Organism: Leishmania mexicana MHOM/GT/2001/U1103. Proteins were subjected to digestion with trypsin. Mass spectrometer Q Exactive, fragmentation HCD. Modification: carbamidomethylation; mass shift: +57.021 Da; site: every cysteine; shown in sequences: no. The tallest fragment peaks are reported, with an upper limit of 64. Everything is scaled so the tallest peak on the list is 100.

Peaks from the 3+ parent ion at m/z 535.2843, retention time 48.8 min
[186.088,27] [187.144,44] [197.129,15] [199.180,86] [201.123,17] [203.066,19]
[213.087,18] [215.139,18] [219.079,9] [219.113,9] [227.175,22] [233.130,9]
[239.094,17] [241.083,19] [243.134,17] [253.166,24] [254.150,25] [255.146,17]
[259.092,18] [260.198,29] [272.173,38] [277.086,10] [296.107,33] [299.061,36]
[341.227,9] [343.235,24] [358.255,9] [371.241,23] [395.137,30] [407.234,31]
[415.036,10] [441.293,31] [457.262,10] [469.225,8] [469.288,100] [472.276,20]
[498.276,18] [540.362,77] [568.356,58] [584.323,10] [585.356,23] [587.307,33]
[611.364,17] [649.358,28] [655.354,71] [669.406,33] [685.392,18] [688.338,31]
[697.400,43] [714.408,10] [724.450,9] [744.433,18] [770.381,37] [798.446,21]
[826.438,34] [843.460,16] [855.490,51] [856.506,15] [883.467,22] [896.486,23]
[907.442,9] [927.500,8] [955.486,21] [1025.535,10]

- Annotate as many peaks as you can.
  * 253.166 = b2-17
* 260.198 = y2
* 341.227 = b3
* 343.235 = y3-64
* 407.234 = y3
* 441.293 = a4
* 469.288 = b4
* 472.276 = y4-64
* 540.362 = a5
* 568.356 = b5
* 585.356 = y5-64
* 649.358 = y5
* 669.406 = a6
* 697.400 = b6
* 714.408 = y6-64
* 798.446 = a7
* 826.438 = b7
* 907.442 = y7
* 955.486 = b8

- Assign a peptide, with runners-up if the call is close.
  1. LRAQVEEELEM[Oxidation]LK (prob. 0.99)